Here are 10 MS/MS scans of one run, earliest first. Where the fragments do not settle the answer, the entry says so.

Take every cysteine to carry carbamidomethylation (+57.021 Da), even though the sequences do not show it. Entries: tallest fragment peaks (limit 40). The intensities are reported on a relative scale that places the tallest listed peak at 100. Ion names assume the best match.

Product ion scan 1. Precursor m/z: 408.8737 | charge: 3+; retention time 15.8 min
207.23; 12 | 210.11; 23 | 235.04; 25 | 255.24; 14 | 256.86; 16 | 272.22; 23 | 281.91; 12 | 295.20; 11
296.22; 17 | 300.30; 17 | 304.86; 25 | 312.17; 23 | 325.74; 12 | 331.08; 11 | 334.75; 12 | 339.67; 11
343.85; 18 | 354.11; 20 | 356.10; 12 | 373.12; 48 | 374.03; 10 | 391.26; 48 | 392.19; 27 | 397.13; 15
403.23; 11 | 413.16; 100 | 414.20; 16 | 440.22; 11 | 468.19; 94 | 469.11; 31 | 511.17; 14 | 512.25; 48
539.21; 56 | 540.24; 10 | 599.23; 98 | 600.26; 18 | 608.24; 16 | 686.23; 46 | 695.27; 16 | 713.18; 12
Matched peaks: 312.17 -> y2+; 413.16 -> y3+; 207.23 -> y3++; 512.25 -> y4+; 599.23 -> y5+; 300.30 -> y5++; 334.75 -> y6++; 713.18 -> b8+; 210.11 -> b2-H2O+; 354.11 -> b4-H2O+; 468.19 -> b5-H2O+; 414.20 -> y3+ M+1; 469.11 -> b5-H2O+ M+1; 600.26 -> y5+ M+1
First choice: QVSGNAS[Dehydrated]SVTHR
Est. probability: 0.80
Next best: QVS[Dehydrated]GNASSVTHR (prob. 0.05)
The site of the modification is ambiguous.
Precursor neutral mass: 1223.599 Da

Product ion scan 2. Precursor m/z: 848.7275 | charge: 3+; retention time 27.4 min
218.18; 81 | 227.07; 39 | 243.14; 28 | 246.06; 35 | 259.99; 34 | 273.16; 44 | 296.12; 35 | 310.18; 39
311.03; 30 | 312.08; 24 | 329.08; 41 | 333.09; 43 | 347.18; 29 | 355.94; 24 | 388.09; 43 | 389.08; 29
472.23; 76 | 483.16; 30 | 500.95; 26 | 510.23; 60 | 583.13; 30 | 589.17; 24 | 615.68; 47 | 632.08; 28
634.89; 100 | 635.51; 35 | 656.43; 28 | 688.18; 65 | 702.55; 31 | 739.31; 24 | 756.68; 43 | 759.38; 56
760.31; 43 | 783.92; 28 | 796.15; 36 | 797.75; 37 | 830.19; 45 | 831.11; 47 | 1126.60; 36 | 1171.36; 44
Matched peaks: 246.06 -> y2+; 472.23 -> y4+; 688.18 -> y6+; 759.38 -> y7+; 1171.36 -> y11+; 634.89 -> y12++; 500.95 -> b4+; 583.13 -> y5-H2O+; 483.16 -> b4-H2O+
First choice: EELETEKAESEPPESVASEPEAR via the M+1 peak
Est. probability: 0.90
Next best: -
Calculated mass: 2542.1559 Da
Bonds covered: 7 of 22
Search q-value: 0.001
Precursor neutral mass: 2543.161 Da (M+1 peak)

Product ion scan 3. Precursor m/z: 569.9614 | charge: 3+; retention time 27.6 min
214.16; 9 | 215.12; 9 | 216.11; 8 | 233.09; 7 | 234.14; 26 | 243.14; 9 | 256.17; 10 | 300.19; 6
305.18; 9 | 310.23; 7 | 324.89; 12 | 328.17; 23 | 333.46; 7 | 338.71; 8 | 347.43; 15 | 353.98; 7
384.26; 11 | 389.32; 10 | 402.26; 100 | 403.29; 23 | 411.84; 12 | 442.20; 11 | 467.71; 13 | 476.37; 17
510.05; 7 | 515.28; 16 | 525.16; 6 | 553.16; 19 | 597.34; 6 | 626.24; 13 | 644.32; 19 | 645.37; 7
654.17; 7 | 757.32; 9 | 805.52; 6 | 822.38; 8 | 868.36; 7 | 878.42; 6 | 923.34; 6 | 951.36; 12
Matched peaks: 234.14 -> y2+; 305.18 -> y3+; 402.26 -> y4+; 515.28 -> y5+; 644.32 -> y6+; 757.32 -> y7+; 214.16 -> b2+; 328.17 -> b3+; 553.16 -> b5+; 347.43 -> b7++; 822.38 -> b8+; 411.84 -> b8++; 951.36 -> b9+; 476.37 -> b9++; 597.34 -> b11++; 384.26 -> y4-H2O+; 310.23 -> b3-H2O+; 300.19 -> a3+; 467.71 -> b9-NH3++ or b9-H2O++; 403.29 -> y4+ M+1; 645.37 -> y6+ M+1
First choice: GRNPQT[Dehydrated]GEEIEIPASK
Est. probability: 0.55
Next best: GRNPQTGE[Dehydrated]EIEIPASK (prob. 0.25)
The site of the modification is ambiguous.
Precursor neutral mass: 1706.862 Da

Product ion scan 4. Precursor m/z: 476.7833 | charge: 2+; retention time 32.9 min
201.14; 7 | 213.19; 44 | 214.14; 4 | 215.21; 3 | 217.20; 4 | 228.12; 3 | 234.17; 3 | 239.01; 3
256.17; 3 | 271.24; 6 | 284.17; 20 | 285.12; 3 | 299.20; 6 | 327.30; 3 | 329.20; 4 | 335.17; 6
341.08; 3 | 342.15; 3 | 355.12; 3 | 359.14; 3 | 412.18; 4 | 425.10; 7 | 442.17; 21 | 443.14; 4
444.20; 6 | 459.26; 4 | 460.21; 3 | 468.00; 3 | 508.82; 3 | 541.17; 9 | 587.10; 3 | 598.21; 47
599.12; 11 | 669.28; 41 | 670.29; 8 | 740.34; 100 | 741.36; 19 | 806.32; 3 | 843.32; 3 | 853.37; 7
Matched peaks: 329.20 -> y3+; 442.17 -> y4+; 541.17 -> y5+; 271.24 -> y5++; 598.21 -> y6+; 669.28 -> y7+; 335.17 -> y7++; 740.34 -> y8+; 853.37 -> y9+; 213.19 -> b2+; 284.17 -> b3+; 355.12 -> b4+; 412.18 -> b5+; 425.10 -> y4-NH3+; 256.17 -> a3+; 443.14 -> y4+ M+1; 599.12 -> y6+ M+1; 670.29 -> y7+ M+1; 741.36 -> y8+ M+1
First choice: VLAAGVID[Dehydrated]GR
Est. probability: 0.85
Next best: -
Calculated mass: 951.5502 Da
Bonds covered: 7 of 9
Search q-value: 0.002
Precursor neutral mass: 951.552 Da

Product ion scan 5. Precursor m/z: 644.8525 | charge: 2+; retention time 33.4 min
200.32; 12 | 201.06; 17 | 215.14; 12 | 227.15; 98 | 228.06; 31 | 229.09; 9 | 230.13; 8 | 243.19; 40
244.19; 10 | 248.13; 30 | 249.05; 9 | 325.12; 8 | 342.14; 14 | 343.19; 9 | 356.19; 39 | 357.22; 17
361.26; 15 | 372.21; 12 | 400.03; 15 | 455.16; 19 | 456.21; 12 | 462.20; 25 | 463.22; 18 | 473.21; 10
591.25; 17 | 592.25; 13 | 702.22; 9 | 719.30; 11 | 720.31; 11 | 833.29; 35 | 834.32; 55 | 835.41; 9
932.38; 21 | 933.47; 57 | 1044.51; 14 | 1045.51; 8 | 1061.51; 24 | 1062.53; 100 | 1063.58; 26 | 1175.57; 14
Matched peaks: 248.13 -> y2+; 361.26 -> y3+; 462.20 -> y4+; 591.25 -> y5+; 719.30 -> y6+; 834.32 -> y7+; 933.47 -> y8+; 1062.53 -> y9+; 1175.57 -> y10+; 227.15 -> b2+; 356.19 -> b3+; 455.16 -> b4+; 1044.51 -> y9-H2O+; 835.41 -> y7+ M+1; 1063.58 -> y9+ M+1
First choice: LLEVN[Deamidated]QETITK
Est. probability: 0.75
Next best: LLEVNQ[Deamidated]ETITK (prob. 0.20)
The site of the modification is ambiguous.
Precursor neutral mass: 1287.690 Da

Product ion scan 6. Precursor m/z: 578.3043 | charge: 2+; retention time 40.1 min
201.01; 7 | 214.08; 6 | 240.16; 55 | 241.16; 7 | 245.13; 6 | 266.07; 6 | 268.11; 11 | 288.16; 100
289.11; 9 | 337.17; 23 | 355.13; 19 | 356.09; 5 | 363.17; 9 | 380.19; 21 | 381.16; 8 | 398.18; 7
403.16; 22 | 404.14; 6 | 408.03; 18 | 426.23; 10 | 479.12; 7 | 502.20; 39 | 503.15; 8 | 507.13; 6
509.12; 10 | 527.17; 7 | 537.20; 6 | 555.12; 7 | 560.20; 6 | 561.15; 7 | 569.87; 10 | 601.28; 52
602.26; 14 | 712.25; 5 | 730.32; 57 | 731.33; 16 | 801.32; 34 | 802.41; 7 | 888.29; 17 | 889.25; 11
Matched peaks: 288.16 -> y2+; 403.16 -> y3+; 502.20 -> y4+; 601.28 -> y5+; 730.32 -> y6+; 801.32 -> y7+; 888.29 -> y8+; 268.11 -> b3+; 355.13 -> b4+; 426.23 -> b5+; 555.12 -> b6+; 712.25 -> y6-H2O+; 337.17 -> b4-H2O+; 408.03 -> b5-H2O+; 537.20 -> b6-H2O+; 240.16 -> a3+; 398.18 -> a5+; 527.17 -> a6+; 356.09 -> b4+ M+1; 404.14 -> y3+ M+1; 503.15 -> y4+ M+1; 602.26 -> y5+ M+1; 731.33 -> y6+ M+1; 802.41 -> y7+ M+1; 889.25 -> y8+ M+1
First choice: D[Dehydrated]GISAEVVDLR
Est. probability: 0.85
Next best: -
Calculated mass: 1154.5932 Da
Bonds covered: 7 of 10
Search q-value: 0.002
Precursor neutral mass: 1154.594 Da

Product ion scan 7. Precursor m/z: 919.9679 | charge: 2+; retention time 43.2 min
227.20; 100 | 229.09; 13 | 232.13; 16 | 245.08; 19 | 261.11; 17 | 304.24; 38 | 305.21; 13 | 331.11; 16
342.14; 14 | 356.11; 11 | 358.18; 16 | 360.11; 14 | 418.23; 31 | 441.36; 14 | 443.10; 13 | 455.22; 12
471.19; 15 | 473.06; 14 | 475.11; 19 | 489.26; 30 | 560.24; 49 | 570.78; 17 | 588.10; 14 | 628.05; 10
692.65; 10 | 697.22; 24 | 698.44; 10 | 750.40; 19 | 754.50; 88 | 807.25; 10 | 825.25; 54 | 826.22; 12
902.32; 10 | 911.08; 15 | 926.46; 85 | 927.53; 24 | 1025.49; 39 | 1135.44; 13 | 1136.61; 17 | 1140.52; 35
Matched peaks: 232.13 -> y2+; 331.11 -> y3+; 418.23 -> y4+; 489.26 -> y5+; 560.24 -> y6+; 697.22 -> y7+; 754.50 -> y8+; 825.25 -> y9+; 926.46 -> y10+; 1025.49 -> y11+; 1140.52 -> y12+; 570.78 -> y12++; 750.40 -> y15++; 227.20 -> b2+; 455.22 -> b4+; 471.19 -> y5-H2O+; 911.08 -> p-H2O++; 826.22 -> y9+ M+1; 927.53 -> y10+ M+1
First choice: LLIDEDDVTAGHAASVGR
Est. probability: 0.99
Next best: -
Calculated mass: 1837.9170 Da
Bonds covered: 14 of 17
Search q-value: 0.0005
Precursor neutral mass: 1837.921 Da

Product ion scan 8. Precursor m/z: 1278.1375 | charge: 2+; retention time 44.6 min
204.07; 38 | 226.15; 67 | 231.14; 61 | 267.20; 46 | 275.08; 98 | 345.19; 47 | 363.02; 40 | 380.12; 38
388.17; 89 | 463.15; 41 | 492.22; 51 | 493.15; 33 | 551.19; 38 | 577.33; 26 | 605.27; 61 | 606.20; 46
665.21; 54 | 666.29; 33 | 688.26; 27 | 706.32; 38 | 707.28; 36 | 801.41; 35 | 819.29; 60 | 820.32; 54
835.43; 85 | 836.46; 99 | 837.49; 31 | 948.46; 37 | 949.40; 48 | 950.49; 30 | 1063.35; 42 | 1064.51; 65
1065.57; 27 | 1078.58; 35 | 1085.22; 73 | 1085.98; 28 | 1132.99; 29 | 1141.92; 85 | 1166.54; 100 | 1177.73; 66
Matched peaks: 204.07 -> y2+; 275.08 -> y3+; 388.17 -> y4+; 551.19 -> y5+; 665.21 -> y6+; 835.43 -> y8+; 1063.35 -> y10+; 226.15 -> b2+; 363.02 -> b3+; 492.22 -> b4+; 605.27 -> b5+; 706.32 -> b6+; 819.29 -> b7+; 948.46 -> b8+; 345.19 -> b3-H2O+; 688.26 -> b6-H2O+; 801.41 -> b7-H2O+; 577.33 -> a5+
First choice: PKHELTIEEADNDLDGLNYLAGK
Est. probability: 0.99
Next best: -
Calculated mass: 2554.2551 Da
Bonds covered: 14 of 22
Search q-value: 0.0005
Precursor neutral mass: 2554.260 Da

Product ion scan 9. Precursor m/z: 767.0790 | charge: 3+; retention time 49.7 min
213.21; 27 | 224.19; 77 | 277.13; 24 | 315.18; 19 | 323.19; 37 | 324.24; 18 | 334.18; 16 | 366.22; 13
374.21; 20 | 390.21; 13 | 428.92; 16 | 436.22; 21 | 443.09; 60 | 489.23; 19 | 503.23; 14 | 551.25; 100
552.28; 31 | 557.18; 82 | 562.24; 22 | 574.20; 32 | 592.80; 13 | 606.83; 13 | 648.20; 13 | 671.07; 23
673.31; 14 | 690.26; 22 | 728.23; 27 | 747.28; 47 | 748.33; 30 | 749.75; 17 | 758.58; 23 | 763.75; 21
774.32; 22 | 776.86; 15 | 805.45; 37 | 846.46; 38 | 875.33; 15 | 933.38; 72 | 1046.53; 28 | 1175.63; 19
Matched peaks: 374.21 -> y3+; 503.23 -> y4+; 574.20 -> y5+; 673.31 -> y6+; 774.32 -> y7+; 776.86 -> y14++; 875.33 -> y16++; 551.25 -> b5+; 648.20 -> b6+; 747.28 -> b7+; 443.09 -> b8++; 606.83 -> b11++; 671.07 -> b12++; 728.23 -> b13++; 763.75 -> b14++; 323.19 -> b3-H2O+; 436.22 -> b4-H2O+; 557.18 -> b10++ or y5-NH3+; 552.28 -> b5+ M+1; 748.33 -> b7+ M+1
First choice: QLVLD[Dehydrated]PVHIDVENATVAENIK
Est. probability: 0.55
Next best: QLVLDPVHID[Dehydrated]VENATVAENIK (prob. 0.20); QLVLDPVHIDVE[Dehydrated]NATVAENIK (prob. 0.05)
The site of the modification is ambiguous.
Precursor neutral mass: 2298.215 Da

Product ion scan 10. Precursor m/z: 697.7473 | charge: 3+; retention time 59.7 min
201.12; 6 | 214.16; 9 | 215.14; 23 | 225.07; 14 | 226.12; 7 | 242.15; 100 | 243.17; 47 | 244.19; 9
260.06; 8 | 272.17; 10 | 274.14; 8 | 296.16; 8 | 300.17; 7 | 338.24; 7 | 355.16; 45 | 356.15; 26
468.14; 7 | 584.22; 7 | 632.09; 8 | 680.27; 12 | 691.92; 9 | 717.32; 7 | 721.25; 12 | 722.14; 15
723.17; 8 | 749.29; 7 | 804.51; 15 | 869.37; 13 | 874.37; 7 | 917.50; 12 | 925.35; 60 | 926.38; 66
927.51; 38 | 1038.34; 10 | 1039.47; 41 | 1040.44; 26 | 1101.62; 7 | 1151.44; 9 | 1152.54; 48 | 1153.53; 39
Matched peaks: 272.17 -> y2+; 201.12 -> y3++; 717.32 -> y6+; 804.51 -> y7+; 917.50 -> y8+; 1101.62 -> y10+; 874.37 -> y15++; 925.35 -> y16++; 225.07 -> b2-H2O+; 215.14 -> a2+
First choice: LETSFITK[Butyryl]ALLSGFLKPR
Est. probability: 0.30
Next best: -
Precursor neutral mass: 2090.220 Da

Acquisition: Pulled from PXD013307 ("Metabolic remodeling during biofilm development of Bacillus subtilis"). The analysed material came from Bacillus subtilis subsp. subtilis NCIB 3610 = ATCC 6051 = DSM 10. Experimental condition: strain: NCIB 3610; material: pellicle biofilm cells; time: 32 h. The proteins were cleaved with trypsin. Fragmentation: HCD. Fragments were measured at unit resolution, so match them within 0.5 m/z.